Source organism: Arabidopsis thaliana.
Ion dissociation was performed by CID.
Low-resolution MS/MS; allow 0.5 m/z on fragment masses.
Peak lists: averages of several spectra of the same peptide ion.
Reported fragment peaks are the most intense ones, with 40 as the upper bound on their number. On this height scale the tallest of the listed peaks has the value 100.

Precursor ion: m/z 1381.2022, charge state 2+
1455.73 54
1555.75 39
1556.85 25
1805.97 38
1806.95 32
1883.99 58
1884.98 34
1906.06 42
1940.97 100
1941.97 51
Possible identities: {"(itraq8)-IWAFGPETTGPNMVVDMC(cam)K(itraq8)": "about even, 60%"}
Peaks accounted for: y11 = 1555.75, y11 isotope = 1556.85, b14 = 1805.97, b14 isotope = 1806.95